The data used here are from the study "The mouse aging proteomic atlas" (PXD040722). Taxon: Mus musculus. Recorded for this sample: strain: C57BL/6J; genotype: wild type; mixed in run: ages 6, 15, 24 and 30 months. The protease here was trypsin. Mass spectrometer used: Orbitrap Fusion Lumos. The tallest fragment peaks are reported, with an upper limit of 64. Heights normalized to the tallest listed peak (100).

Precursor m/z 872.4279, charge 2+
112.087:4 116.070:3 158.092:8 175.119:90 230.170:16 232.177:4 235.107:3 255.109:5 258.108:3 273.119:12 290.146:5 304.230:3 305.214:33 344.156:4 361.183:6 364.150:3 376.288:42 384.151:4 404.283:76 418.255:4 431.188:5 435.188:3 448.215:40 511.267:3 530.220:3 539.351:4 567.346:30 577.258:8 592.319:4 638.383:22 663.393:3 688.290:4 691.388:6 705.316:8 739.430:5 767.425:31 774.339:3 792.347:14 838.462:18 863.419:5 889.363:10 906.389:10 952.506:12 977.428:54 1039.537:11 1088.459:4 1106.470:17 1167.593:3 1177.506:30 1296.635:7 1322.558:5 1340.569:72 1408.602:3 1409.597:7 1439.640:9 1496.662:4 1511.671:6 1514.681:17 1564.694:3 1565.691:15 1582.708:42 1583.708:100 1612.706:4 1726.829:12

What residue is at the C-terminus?
R (arginine).

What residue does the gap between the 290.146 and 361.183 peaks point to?
The residue matching the gap of 71.037 is alanine (A), residue mass 71.037.

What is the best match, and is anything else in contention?
1. (tmtpro)-VYAEANSQESADR (confidence 99%)

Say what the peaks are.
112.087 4 imm(R-NH3)
116.070 3 unassigned
158.092 8 y1-NH3
175.119 90 y1
230.170 16 unassigned
232.177 4 unassigned
235.107 3 internal YA
255.109 5 unassigned
258.108 3 internal QE
273.119 12 y2-NH3
290.146 5 y2
304.230 3 unassigned
305.214 33 whole tag
344.156 4 y3-NH3
361.183 6 y3
364.150 3 internal YAE
376.288 42 a1
384.151 4 unassigned
404.283 76 b1
418.255 4 unassigned
431.188 5 y4-NH3
435.188 3 internal YAEA
448.215 40 y4
511.267 3 unassigned
530.220 3 unassigned
539.351 4 a2
567.346 30 b2
577.258 8 y5
592.319 4 unassigned
638.383 22 b3
663.393 3 unassigned
688.290 4 y6-NH3
691.388 6 unassigned
705.316 8 y6
739.430 5 a4
767.425 31 b4
774.339 3 y7-H2O
792.347 14 y7
838.462 18 b5
863.419 5 precursor-H2O²⁺
889.363 10 y8-NH3
906.389 10 y8
952.506 12 b6
977.428 54 y9
1039.537 11 b7
1088.459 4 y10-H2O
1106.470 17 y10
1167.593 3 b8
1177.506 30 y11
1296.635 7 b9
1322.558 5 y12-H2O
1340.569 72 y12
1408.602 3 unassigned
1409.597 7 unassigned
1439.640 9 unassigned
1496.662 4 unassigned
1511.671 6 unassigned
1514.681 17 unassigned
1564.694 3 unassigned
1565.691 15 unassigned
1582.708 42 unassigned
1583.708 100 unassigned
1612.706 4 unassigned
1726.829 12 unassigned

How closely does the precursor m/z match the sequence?
Using the theoretical m/z of 872.4271, one obtains an error of +0.9 ppm.

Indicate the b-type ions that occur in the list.
b1, b2, b3, b4, b5, b6, b7, b8 and b9.

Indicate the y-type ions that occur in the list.
y1, y2, y3, y4, y5, y6, y7, y8, y9, y10, y11 and y12.

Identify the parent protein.
Phosphoacetylglucosamine mutase (Pgm3, Q9CYR6), residues 506 to 518.